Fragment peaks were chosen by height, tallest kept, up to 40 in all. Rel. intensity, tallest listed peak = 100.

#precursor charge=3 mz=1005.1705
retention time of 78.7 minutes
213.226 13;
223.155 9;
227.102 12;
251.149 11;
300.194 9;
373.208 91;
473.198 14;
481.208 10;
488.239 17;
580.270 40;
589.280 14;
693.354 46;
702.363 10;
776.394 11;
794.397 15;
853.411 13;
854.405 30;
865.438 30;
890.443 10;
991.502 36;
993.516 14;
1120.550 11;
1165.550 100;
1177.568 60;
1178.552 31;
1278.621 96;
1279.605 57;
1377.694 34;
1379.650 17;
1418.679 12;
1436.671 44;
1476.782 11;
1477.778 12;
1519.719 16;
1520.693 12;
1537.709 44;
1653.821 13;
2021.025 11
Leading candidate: HIDDVITAGADGIVVTGTTGETSTLTDPEK
How sure: near certain, 99%
PTMs: none
Formula: C127H209N33O51
Order taken from the database: H1-I2, G9-A10, D11-G12, S23-T24, P28-K30
Annotation: 1165.55 is b_12; 1278.62 is b_13; 373.21 is y_3; 1177.57 is y_11; 693.35 is b_6; 1436.67 is y_14; 1537.71 is y_15; 580.27 is b_5; 991.50 is y_9; 1377.69 is b_14; 865.44 is b_8; 488.24 is y_4; 1379.65 is y_13; 1519.72 is y_15-H2O; 794.40 is b_7; 589.28 is y_5; 993.52 is b_10; 1477.78 is b_15+i; 1418.68 is y_14-H2O; 1520.69 is y_15-NH3; 227.10 is internal-PE; 1476.78 is b_15; 251.15 is b_2; 776.39 is b_7-H2O; 1120.55 is y_10; 2021.03 is y_20; 702.36 is y_6; 481.21 is b_4; 890.44 is y_8; 223.16 is a_2

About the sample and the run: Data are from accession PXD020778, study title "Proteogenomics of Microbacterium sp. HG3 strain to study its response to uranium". The origin of the sample is Microbacterium sp. Sample conditions: strain: HG3. Cleaved with trypsin. Mass spectrometer used: Q Exactive HF.